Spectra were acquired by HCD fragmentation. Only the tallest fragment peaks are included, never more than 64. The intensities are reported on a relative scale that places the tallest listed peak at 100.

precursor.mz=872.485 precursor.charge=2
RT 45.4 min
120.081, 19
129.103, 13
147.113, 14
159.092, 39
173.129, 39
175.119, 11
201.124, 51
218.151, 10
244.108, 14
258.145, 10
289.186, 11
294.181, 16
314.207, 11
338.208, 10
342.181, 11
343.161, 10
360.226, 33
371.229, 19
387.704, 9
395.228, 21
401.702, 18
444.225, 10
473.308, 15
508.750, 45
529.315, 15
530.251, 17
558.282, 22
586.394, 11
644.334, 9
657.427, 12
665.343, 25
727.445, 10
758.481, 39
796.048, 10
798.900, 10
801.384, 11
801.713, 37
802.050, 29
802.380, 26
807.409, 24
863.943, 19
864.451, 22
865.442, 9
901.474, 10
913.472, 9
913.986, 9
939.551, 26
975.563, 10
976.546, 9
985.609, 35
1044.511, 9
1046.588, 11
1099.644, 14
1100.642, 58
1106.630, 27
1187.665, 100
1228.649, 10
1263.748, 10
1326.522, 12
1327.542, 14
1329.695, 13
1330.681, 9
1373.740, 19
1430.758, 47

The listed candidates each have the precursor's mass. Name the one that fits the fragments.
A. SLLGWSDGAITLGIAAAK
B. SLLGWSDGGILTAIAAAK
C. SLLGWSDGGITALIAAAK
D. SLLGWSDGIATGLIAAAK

C, peptide SLLGWSDGGITALIAAAK. b and y ion matches: 14 for A, 15 for B, 17 for C and 15 for D.

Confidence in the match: 99%
Fragment ions: 129.103 is y1-H2O, 147.113 is y1, 159.092 is immonium W, 173.129 is a2, 201.124 is b2, 218.151 is y2, 244.108 is GW internal, 289.186 is y3, 314.207 is b3, 343.161 is DGGI internal, 360.226 is y4, 371.229 is b4, 444.225 is LGWS internal, 473.308 is y5, 586.394 is y6, 644.334 is b6, 657.427 is y7, 758.481 is y8, 985.609 is y11, 1100.642 is y12, 1187.665 is y13, 1373.740 is y14, 1430.758 is y15